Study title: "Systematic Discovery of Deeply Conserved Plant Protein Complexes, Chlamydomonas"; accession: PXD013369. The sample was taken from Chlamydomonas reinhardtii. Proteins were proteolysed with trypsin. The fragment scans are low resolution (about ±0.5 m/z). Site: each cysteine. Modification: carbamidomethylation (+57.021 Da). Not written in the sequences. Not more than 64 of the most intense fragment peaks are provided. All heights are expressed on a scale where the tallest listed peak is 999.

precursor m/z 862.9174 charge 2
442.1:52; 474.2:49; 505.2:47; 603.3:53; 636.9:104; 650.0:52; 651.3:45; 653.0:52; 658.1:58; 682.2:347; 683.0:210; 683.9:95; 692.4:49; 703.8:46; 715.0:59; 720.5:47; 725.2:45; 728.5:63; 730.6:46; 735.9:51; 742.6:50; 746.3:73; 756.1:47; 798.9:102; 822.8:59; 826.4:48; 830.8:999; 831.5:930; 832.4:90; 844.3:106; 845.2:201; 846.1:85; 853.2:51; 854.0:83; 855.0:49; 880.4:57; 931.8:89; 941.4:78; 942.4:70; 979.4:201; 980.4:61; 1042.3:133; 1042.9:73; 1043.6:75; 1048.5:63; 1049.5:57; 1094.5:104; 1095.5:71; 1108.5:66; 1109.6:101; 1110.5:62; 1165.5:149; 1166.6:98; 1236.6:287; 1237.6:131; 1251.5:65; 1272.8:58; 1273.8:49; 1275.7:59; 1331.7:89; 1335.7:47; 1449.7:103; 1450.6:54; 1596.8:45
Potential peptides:
1. KM[+15.9949]NVAADVNYEELGR	99%
Bonds covered: 9 of 14; Residues whose order the peaks leave open: N9-E11, E12-R15
Marked peaks:
474.2: y_4
880.4: y_7
979.4: y_8
1094.5: y_9
1165.5: y_10
1236.6: y_11
1335.7: y_12
1449.7: y_13
1596.8: y_14
798.9: y_14²⁺
746.3: b_7
1251.5: b_11
941.4: b_9-H2O
854.0: parent-H2O²⁺
980.4: y_8 isotope
1095.5: y_9 isotope
1166.6: y_10 isotope
1237.6: y_11 isotope
1450.6: y_13 isotope